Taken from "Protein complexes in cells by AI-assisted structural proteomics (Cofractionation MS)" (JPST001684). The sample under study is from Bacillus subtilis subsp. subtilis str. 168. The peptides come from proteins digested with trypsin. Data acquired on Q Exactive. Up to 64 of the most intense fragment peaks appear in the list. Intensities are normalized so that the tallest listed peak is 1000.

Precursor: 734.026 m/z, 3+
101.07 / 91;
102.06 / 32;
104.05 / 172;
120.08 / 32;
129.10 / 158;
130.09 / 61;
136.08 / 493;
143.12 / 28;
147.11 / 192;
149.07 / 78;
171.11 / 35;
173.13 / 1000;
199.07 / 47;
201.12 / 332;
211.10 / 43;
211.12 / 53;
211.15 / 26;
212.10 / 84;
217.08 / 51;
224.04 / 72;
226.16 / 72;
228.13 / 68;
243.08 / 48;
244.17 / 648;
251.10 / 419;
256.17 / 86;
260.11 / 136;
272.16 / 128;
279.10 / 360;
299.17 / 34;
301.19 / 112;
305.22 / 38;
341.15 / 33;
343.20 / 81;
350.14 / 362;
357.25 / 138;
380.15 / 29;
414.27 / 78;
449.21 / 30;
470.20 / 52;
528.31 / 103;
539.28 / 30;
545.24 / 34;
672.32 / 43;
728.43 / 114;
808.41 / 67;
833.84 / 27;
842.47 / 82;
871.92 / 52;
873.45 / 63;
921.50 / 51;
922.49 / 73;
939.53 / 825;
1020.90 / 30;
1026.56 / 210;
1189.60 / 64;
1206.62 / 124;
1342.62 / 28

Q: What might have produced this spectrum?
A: DYAVQFASEYSPNSLNGPIK
Assignment confidence: 95%
Could also be: DYAVQFASEYSPNSLNGIPK [5%]
These differ by one swap of neighbours.

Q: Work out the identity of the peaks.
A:
147.11	y1
357.25	y3
414.27	y4
528.31	y5
728.43	y7
842.47	y8
939.53	y9
1026.56	y10
279.10	b2
350.14	b3
449.21	b4
129.10	y1-H2O
130.09	y1-NH3
922.49	y9-NH3
251.10	a2
143.12	int AV-CO
171.11	int AV
173.13	int SL-CO
199.07	int SE-H2O
201.12	int SL
211.15	int PI
212.10	int PN
217.08	int SE
228.13	int VQ
299.17	int AVQ
101.07	immonium Q
102.06	immonium E
120.08	immonium F
136.08	immonium Y

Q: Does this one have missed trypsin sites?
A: It has none.

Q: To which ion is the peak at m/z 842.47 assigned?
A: For m/z 842.47, the assignment is y8: the last 8 residues (NSLNGPIK), charge 1+.